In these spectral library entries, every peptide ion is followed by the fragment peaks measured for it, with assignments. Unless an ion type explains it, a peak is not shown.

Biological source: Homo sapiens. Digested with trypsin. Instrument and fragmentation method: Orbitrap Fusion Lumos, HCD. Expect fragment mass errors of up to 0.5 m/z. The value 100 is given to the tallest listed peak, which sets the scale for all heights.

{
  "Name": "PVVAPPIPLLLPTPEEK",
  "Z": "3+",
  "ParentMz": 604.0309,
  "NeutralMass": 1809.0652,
  "MZ": [169.1, 232.7, 276.1, 281.2, 296.1, 350.9, 367.3, 386.3, 464.3, 502.2, 503.2, 569.0, 586.3, 674.4, 675.3, 682.3, 700.4, 701.4, 813.3, 814.4, 884.5, 885.6, 926.4, 927.5, 1136.6, 1137.7],
  "abundance": [11, 20, 19, 18, 17, 16, 39, 59, 32, 57, 19, 17, 22, 77, 33, 16, 100, 42, 27, 13, 23, 15, 21, 16, 25, 22],
  "label": ["a2", "b5 2+", "y2", "b6 2+", "b3", "y6 2+", "b4", "b8 2+", "b5", "y4", "y4 isotope", "y10 2+", "y5-NH3", "b7", "b7 isotope", "y6-H2O", "y6", "y6 isotope", "y7", "y7 isotope", "b9", "b9 isotope", "y8", "y8 isotope", "y10", "y10 isotope"]
}
Est. probability: 99%